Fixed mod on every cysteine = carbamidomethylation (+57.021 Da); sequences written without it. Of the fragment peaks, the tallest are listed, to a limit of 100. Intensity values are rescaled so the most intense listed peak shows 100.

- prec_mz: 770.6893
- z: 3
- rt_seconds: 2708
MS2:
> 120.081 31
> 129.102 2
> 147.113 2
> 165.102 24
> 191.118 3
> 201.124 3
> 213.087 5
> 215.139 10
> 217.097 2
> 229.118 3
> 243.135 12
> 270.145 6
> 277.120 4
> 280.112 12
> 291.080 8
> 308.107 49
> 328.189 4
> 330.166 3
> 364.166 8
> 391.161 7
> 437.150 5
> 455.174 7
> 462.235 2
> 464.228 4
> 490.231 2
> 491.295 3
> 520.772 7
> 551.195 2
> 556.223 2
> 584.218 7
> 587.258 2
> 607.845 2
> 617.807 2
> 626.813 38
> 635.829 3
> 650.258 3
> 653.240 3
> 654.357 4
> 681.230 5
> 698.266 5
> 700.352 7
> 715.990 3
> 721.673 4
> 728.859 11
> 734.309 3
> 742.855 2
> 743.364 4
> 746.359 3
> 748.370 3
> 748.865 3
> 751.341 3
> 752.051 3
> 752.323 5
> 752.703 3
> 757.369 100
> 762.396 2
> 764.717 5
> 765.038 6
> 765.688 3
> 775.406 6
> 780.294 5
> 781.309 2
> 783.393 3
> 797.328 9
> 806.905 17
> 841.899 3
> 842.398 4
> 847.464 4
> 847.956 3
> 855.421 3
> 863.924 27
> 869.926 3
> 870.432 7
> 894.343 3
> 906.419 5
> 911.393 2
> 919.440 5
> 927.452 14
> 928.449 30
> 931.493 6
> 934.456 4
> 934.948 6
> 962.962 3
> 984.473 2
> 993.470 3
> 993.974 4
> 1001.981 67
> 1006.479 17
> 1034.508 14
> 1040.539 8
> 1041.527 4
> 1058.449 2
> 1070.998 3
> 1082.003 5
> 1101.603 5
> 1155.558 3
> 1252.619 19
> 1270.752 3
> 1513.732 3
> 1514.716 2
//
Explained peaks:
* 147.113 = y1 +K
* 491.295 = y4 +STR
* 654.357 = y5 +Y
* 783.393 = y6 +E
* 870.432 = y7 +S
* 927.452 = y8 +G
* 464.228 = y8^2+
* 1040.539 = y9 +L
* 520.772 = y9^2+
* 1155.558 = y10 +D
* 1252.619 = y11 +P
* 626.813 = y11^2+
* 700.352 = y12^2+ +F
* 728.859 = y13^2+ +G
* 1513.732 = y14 +G
* 757.369 = y14^2+
* 806.905 = y15^2+ +V
* 863.924 = y16^2+ +N
* 928.449 = y17^2+ +E
* 1001.981 = y18^2+ +F
* 1082.003 = y19^2+ +C
* 308.107 = b2 +FC
* 455.174 = b3 +F
* 584.218 = b4 +E
* 698.266 = b5 +N
* 797.328 = b6 +V
* 1058.449 = b9 +GGF
* 129.102 = y1-H2O
* 617.807 = y11-H2O^2+
* 748.370 = y14-H2O^2+
* 748.865 = y14-NH3^2+
* 855.421 = y16-NH3^2+
* 919.440 = y17-H2O^2+
* 993.470 = y18-NH3^2+
* 681.230 = b5-NH3
* 780.294 = b6-NH3
* 894.343 = b8-NH3
* 280.112 = a2
* 556.223 = a4
* 201.124 = int(DL-CO)
* 213.087 = int(PD)
* 229.118 = int(DL)
* 277.120 = int(FE)
* 391.161 = int(FEN)
* 437.150 = int(CFE)
* 490.231 = int(FENV)
* 551.195 = int(CFEN)
* 120.081 = immonium F
* 993.974 = y18-NH3^2+ iso1
Leading candidate: FCFENVGGFPDLGSEYSTRK
How sure: 99%
Alternatives: none close
Mods: only the fixed ones | Molecular formula: C103H148N26O33S | Theoretical neutral mass: 2309.0423 Da | Error: +1.6 ppm | Precursor neutral mass: 2309.046 Da | Order taken from the database: S17-R19

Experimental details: Experimental condition: run type: standard. Peptides were fragmented with HCD. No biological sample was used; the peptides were synthesised.